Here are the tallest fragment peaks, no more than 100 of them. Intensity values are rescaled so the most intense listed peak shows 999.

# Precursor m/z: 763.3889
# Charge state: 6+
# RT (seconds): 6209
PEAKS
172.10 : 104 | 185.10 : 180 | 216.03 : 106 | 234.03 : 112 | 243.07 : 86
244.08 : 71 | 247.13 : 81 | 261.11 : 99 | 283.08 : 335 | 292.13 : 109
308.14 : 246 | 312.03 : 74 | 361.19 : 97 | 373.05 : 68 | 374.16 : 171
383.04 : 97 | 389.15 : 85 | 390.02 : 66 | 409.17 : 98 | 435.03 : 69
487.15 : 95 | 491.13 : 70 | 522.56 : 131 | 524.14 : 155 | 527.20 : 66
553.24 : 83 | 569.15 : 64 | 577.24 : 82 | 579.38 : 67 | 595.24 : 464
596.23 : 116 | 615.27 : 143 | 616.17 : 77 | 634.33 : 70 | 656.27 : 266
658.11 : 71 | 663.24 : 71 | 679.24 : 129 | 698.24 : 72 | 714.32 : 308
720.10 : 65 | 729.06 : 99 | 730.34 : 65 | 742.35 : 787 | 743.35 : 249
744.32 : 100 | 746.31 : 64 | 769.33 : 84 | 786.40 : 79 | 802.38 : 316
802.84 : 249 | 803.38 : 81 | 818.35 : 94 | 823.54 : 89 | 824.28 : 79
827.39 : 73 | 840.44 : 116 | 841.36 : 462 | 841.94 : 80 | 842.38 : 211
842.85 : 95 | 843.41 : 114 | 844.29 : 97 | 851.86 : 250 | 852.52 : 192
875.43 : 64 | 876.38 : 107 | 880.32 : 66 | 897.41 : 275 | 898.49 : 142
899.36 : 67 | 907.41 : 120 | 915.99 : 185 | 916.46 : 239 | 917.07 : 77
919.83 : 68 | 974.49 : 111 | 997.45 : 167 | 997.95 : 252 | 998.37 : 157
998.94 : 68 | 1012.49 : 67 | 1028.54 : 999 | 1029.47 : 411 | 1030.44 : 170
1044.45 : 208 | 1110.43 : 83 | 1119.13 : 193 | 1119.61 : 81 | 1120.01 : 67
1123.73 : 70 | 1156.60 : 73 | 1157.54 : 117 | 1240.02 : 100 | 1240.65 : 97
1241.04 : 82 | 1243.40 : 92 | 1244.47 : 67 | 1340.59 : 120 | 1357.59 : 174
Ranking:
  [Carbamidomethyl]-LHTDAFVPGQPFELQFLVLENEYQVFVNSKPIC[Carbamidomethyl]QFAHR: leaning
  LH[Carbamidomethyl]TDAFVPGQPFELQFLVLENEYQVFVNSKPIC[Carbamidomethyl]QFAHR: doubtful
Localization is not certain.
Measured neutral mass: 4574.290 Da
Peak labels, taking the likeliest candidate:
  312.03 y2
  383.04 y3
  818.35 y6
  1028.54 y8
  1156.60 y9
  1357.59 y11
  729.06 y12++
  802.38 y13++
  915.99 y15++
  997.45 y16++
  308.14 b2
  409.17 b3
  524.14 b4
  595.24 b5
  742.35 b6
  841.36 b7
  1340.59 y11-NH3
  577.24 b5-H2O
  714.32 a6
  596.23 b5 isotope
  743.35 b6 isotope
  1029.47 y8 isotope

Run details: Enzymatic digestion was performed using trypsin. Precursor fragmentation: HCD. The fragment scans are low resolution (about ±0.5 m/z).